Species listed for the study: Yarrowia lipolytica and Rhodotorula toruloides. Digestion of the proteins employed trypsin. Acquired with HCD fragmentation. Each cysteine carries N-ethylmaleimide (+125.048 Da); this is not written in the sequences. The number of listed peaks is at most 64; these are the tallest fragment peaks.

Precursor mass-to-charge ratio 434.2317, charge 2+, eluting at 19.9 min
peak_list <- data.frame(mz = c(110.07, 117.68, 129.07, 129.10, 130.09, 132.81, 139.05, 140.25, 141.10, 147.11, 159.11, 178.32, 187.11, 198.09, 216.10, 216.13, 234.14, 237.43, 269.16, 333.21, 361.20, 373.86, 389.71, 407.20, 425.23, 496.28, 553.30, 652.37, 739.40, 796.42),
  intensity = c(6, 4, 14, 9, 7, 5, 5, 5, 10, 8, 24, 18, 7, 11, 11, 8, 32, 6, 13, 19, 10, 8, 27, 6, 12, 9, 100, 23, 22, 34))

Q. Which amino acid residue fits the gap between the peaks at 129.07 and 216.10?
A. Spacing 87.03 -> serine (S), residue mass 87.03.

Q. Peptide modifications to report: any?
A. None.

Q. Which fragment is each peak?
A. 553.30 (y5), 796.42 (y8), 234.14 (y2), 389.71 (y8-H2O 2+), 159.11 (int SV-CO), 652.37 (y6), 739.40 (y7), 333.21 (y3), 129.07 (b2), 425.23 (p-H2O 2+), 216.10 (b3), 198.09 (b3-H2O), 361.20 (y7-H2O 2+), 129.10 (y1-H2O), 147.11 (y1), 216.13 (y2-H2O), 187.11 (int SV), 130.09 (y1-NH3)

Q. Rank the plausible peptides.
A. AGSVGYVSK
Reliability: very high
Other possibilities: n/a